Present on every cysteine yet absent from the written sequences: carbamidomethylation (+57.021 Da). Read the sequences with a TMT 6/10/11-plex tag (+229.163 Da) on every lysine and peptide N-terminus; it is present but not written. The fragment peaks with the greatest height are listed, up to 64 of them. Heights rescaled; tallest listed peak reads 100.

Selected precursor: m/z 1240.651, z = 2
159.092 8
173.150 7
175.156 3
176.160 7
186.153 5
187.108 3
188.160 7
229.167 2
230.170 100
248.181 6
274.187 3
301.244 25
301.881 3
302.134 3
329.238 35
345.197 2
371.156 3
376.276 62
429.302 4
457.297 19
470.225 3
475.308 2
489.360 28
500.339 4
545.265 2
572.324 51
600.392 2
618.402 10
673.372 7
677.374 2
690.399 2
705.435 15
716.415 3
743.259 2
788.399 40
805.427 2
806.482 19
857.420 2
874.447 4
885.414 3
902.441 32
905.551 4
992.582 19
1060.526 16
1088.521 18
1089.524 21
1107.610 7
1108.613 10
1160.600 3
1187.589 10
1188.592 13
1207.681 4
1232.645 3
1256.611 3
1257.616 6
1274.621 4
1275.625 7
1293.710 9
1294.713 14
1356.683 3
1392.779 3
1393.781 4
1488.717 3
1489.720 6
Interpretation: VQDTDNWVSVDSVTSEIK
Estimated confidence: secure, 99%
Mods: only the fixed ones
Formula: C102[13C]8H176N24[15N]2O38
Theoretical neutral mass: 2479.2848 Da
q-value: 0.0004
Protein: Desmoglein-2 (Dsg2, O55111)
Protein positions: 436-453
Explained peaks:
159.092 8 Imm-W
173.150 7 n/a
175.156 3 n/a
176.160 7 n/a
186.153 5 n/a
187.108 3 int(VS)
188.160 7 n/a
229.167 2 n/a
230.170 100 cleaved tag
248.181 6 n/a
274.187 3 n/a
301.244 25 a1
301.881 3 n/a
302.134 3 int(SVD)
329.238 35 b1
345.197 2 n/a
371.156 3 n/a
376.276 62 y1
429.302 4 a2
457.297 19 b2
470.225 3 n/a
475.308 2 n/a
489.360 28 y2
500.339 4 n/a
545.265 2 n/a
572.324 51 b3
600.392 2 y3-H2O
618.402 10 y3
673.372 7 b4
677.374 2 n/a
690.399 2 n/a
705.435 15 y4
716.415 3 n/a
743.259 2 n/a
788.399 40 b5
805.427 2 n/a
806.482 19 y5
857.420 2 n/a
874.447 4 a6
885.414 3 b6-NH3
902.441 32 b6
905.551 4 y6
992.582 19 y7
1060.526 16 a7
1088.521 18 b7
1089.524 21 b7 13C
1107.610 7 y8
1108.613 10 y8 13C
1160.600 3 n/a
1187.589 10 b8
1188.592 13 b8 13C
1207.681 4 n/a
1232.645 3 n/a
1256.611 3 b9-H2O
1257.616 6 n/a
1274.621 4 b9
1275.625 7 n/a
1293.710 9 y10
1294.713 14 y10 13C
1356.683 3 n/a
1392.779 3 y11
1393.781 4 y11 13C
1488.717 3 b11
1489.720 6 b11 13C

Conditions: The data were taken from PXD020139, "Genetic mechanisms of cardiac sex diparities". The specimen is from Mus musculus. Sample conditions: material: heart; mixed conditions: sexes and strains or genotypes in one TMT set; fraction: 3. The digesting enzyme was trypsin. Spectra from Q Exactive HF, fragmentation method HCD.